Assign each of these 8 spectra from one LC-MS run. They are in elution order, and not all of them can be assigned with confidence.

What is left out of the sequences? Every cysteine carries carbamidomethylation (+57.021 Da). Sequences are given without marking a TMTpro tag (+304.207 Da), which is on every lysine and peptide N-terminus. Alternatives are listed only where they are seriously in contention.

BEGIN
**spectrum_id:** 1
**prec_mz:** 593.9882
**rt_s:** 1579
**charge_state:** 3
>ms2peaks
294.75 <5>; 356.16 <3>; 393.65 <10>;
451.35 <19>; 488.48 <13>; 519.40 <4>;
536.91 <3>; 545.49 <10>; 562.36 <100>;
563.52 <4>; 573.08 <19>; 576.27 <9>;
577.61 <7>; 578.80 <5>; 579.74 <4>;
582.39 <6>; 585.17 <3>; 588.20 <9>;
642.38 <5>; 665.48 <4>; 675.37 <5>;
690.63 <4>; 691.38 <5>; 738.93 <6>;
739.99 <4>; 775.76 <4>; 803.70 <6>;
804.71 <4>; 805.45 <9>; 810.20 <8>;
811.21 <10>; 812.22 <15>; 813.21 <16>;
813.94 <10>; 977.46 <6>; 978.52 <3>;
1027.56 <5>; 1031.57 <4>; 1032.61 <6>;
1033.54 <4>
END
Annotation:
451.35: y1
294.75: y2²⁺
675.37: y3
488.48: y6²⁺
519.40: b2
576.27: b3
805.45: b5
977.46: b7
665.48: b10²⁺
978.52: b7 iso1
Match: TIGNN(+0.98)GDQSHK, probability 70%; alternatively TIGN(+0.98)NGDQSHK, probability 25%

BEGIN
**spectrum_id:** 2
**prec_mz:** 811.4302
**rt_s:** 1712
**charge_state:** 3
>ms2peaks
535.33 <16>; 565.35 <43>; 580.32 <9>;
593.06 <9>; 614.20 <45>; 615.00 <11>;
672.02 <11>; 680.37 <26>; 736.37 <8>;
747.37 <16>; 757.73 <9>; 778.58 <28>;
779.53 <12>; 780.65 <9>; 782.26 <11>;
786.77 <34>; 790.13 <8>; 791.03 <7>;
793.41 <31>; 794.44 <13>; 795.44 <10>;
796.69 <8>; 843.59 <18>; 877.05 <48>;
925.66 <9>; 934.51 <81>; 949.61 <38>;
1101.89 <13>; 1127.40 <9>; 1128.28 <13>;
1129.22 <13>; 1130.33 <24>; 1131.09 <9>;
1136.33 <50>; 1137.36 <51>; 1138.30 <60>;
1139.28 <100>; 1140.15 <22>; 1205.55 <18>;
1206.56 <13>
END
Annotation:
565.35: y3
680.37: y4
672.02: y7²⁺
736.37: y8²⁺
949.61: y12²⁺
535.33: b2
1205.55: b8
877.05: b10²⁺
934.51: b11²⁺
925.66: b11-H2O²⁺
1206.56: b8 iso1
Match: TEPNSQEDKN(+0.98)DGGK, probability 55%; alternatively TEPN(+0.98)SQEDKNDGGK, probability 40%

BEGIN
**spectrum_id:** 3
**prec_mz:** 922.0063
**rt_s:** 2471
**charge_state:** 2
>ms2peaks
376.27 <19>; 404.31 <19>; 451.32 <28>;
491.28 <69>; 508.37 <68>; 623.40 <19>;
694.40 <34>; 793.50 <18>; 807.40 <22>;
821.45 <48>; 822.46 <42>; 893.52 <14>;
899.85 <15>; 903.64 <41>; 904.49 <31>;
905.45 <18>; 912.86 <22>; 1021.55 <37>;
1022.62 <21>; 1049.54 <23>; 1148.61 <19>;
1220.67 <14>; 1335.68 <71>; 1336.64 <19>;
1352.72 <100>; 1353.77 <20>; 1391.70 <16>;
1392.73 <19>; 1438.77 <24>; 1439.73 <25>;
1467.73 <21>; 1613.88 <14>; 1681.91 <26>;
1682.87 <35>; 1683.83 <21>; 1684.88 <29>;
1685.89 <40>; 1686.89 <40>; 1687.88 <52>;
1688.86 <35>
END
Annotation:
451.32: y1
508.37: y2
623.40: y3
1352.72: y11
1467.73: y12
376.27: b1
491.28: b2
807.40: b6
1021.55: b8
1220.67: b10
1335.68: b11
1392.73: b12
912.86: parent-H2O²⁺
1022.62: b8 iso1
1336.64: b11 iso1
1353.77: y11 iso1
Match: AN(+0.98)GTSALTAQN(+0.98)GK, probability 98%
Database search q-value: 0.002

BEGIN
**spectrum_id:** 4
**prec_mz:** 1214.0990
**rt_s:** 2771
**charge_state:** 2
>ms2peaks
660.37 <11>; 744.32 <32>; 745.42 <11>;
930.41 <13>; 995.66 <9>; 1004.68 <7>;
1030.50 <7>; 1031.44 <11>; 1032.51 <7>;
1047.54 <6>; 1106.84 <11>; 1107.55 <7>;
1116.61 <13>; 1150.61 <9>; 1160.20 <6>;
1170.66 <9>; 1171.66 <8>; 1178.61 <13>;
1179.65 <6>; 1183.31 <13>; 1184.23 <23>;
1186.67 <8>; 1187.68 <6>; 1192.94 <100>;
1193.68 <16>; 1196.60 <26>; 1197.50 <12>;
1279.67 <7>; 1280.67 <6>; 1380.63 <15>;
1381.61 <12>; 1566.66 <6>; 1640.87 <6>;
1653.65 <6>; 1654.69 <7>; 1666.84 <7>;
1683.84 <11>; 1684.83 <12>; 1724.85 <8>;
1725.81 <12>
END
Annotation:
744.32: y6
930.41: y8
1031.44: y9
1178.61: y10
1279.67: y11
1380.63: y12
1566.66: y14
1653.65: y15
1724.85: y16
1047.54: b8
1683.84: b14
1030.50: b8-NH3
1666.84: b14-NH3
745.42: y6 iso1
1032.51: y9 iso1
1179.65: y10 iso1
1280.67: y11 iso1
1381.61: y12 iso1
1654.69: y15 iso1
1684.83: b14 iso1
Match: GPSR(+0.98)ASSVTTFTGEPNTCPR, probability 30%; alternatively anything else, probability 70%

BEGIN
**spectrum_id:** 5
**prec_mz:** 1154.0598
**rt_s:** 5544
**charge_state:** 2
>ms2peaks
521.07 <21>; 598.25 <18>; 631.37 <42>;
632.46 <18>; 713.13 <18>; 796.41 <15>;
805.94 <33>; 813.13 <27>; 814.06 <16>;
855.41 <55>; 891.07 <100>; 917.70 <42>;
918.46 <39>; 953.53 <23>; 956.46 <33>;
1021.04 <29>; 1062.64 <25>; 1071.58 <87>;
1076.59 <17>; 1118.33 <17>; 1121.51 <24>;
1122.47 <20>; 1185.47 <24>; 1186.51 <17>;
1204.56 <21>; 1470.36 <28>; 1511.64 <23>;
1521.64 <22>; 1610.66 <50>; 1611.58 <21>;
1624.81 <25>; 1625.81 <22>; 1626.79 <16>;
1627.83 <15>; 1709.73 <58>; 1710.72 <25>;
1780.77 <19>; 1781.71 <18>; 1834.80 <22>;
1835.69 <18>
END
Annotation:
598.25: y5
796.41: y7
631.37: b3
1076.59: b7
1204.56: b8
1511.64: b11
1610.66: b12
1709.73: b13
1780.77: b14
632.46: b3 iso1
1611.58: b12 iso1
1710.72: b13 iso1
1781.71: b14 iso1
Match: LNVDSNEQGSYVVAMETF, probability 90%
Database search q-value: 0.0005

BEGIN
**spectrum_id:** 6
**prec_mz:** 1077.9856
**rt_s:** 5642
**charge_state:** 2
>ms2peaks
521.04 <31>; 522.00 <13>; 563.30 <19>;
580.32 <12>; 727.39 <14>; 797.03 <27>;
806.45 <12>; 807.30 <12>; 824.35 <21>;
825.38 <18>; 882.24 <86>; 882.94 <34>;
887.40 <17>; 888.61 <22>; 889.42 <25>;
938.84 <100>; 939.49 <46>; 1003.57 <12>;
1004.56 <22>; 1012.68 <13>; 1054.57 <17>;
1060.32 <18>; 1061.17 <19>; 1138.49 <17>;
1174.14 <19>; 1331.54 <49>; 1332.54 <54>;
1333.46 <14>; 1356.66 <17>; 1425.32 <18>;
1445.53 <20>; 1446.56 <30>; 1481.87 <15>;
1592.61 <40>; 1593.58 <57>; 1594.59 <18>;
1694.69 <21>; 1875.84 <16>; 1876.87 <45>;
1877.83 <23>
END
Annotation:
563.30: y5
580.32: b3
727.39: b4
1331.54: b9
1445.53: b10
1592.61: b11
824.35: y7 or b5-H2O
Match: GFAFDCDDVNFTTDNL, probability 90%
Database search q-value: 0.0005

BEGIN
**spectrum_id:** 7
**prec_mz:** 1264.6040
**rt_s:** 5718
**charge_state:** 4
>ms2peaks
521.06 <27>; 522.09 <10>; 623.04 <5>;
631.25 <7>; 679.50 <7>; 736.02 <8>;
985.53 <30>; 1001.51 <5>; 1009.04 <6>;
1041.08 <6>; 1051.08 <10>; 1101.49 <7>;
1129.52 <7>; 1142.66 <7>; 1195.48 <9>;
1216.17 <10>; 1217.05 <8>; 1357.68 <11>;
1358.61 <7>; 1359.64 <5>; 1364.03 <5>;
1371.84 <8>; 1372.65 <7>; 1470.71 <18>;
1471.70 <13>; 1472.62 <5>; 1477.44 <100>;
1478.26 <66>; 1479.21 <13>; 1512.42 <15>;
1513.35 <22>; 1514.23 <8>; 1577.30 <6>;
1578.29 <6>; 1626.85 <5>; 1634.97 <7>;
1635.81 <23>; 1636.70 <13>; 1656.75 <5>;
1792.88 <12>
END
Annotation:
1142.66: y16²⁺
1216.17: y17²⁺
1371.84: y20²⁺
1477.44: y22²⁺
985.53: y22³⁺
1512.42: y23²⁺
1009.04: y23³⁺
1577.30: y24²⁺
1634.97: y25²⁺
631.25: b4
1001.51: b7
1129.52: b8
623.04: b9²⁺
1357.68: b10
679.50: b10²⁺
1470.71: b11
736.02: b11²⁺
1656.75: b13
1051.08: b17²⁺
1195.48: y28³⁺ or y7-H2O
1358.61: b10 iso1
1471.70: b11 iso1
Match: SPAAEQLQDILGEEDEAPNPTLFTEMDTLQHDGDQM(+15.99)EWK with an M+2 precursor, probability 80%; alternatively SPAAEQLQDILGEEDEAPNPTLFTEM(+15.99)DTLQHDGDQMEWK with an M+2 precursor, probability 10%

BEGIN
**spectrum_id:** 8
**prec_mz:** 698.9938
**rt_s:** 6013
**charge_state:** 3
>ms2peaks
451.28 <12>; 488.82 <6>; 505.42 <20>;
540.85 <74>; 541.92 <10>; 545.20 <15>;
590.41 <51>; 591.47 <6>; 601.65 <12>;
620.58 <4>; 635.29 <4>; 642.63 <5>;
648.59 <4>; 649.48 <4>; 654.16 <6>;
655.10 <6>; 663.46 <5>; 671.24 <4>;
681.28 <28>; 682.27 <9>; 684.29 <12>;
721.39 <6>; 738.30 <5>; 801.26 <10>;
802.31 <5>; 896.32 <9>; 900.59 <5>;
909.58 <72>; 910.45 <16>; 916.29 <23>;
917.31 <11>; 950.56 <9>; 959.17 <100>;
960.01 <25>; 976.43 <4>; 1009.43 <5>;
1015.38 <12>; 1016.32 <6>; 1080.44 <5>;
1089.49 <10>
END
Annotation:
654.16: y5
801.26: y6
916.29: y7
1015.38: y8
684.29: b3
896.32: b5
1009.43: b6
505.42: b6²⁺
1080.44: b7
540.85: b7²⁺
590.41: b8²⁺
721.39: b10²⁺
909.58: b13²⁺
959.17: b14²⁺
802.31: y6 iso1
917.31: y7 iso1
1016.32: y8 iso1
Match: YSEPDLAVDFDNFVC, probability 90%
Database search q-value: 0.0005

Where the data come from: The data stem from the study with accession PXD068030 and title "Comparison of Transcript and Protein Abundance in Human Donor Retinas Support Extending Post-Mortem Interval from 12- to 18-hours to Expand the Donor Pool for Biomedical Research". The sample material stems from Homo sapiens. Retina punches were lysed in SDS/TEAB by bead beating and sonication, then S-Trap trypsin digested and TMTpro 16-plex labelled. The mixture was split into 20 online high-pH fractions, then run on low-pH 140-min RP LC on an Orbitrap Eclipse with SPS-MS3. Experimental condition: material: retina (macular punch inferior to fovea); mixed in multiplex: post-mortem interval 12 h and 18 h, 7 donors; fraction: high pH fraction 21% acetonitrile. enzyme=trypsin. Mass spectrometer Orbitrap Eclipse, fragmentation CID. Expect fragment mass errors of up to 0.5 m/z.